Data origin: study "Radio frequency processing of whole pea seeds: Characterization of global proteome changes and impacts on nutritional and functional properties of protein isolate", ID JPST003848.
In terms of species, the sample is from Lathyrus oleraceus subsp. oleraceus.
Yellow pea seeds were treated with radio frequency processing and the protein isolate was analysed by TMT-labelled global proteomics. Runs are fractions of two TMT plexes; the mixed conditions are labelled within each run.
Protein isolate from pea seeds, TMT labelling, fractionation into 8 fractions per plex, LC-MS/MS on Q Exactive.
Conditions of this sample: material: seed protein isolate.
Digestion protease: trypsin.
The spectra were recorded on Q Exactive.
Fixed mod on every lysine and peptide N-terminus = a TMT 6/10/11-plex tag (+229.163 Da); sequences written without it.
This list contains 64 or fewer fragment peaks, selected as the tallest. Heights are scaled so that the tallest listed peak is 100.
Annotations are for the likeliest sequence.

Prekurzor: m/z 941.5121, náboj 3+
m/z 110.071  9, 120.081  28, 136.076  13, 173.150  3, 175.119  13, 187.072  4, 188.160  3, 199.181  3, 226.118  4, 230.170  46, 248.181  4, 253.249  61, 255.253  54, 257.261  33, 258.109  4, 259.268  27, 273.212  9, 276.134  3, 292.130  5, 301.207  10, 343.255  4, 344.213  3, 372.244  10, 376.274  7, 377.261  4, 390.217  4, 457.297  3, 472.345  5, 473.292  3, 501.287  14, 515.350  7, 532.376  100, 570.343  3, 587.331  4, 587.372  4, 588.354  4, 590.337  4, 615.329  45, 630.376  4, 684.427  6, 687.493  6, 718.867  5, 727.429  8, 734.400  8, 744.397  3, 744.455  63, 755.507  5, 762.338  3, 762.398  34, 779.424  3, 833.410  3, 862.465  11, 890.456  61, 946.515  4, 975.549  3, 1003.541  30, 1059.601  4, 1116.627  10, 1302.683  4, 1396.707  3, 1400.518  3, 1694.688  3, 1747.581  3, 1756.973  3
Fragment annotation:
ion	m/z
y(1)	175.119
y(2)	532.376
y(4)	744.455
y(6)	946.515
y(7)	1059.601
b(1)	301.207
b(2)	372.244
b(3)	501.287
b(4)	615.329
b(5)	762.398
b(6)	890.456
b(7)	1003.541
b(8)	1116.627
b(10)	1302.683
y(2)-NH3	515.350
y(3)-NH3	630.376
y(4)-NH3	727.429
a(1)	273.212
a(3)	473.292
a(4)	587.331
a(5)	734.400
a(6)	862.465
a(7)	975.549
internal-GE	187.072
internal-GEA	258.109
internal-FQ	276.134
internal-YQ	292.130
internal-PDK	570.343
F immonium	120.081
Y immonium	136.076
intact tag	230.170
Top hit: AAENFQLLGEAYQVLSDPDKR (confident, 99%)
Modified residues: only the fixed ones
Elemental formula: C120[13C]8H202N30[15N]2O39
Monoisotopic mass: 2821.5016 Da
Precursor mass error: +4.6 ppm
Cleavages seen: 14 of 20
Protein match: J domain-containing protein (KIW84_044909, A0A9D5ATJ2)
Residues: 44-64
Neutral mass: 2821.514 Da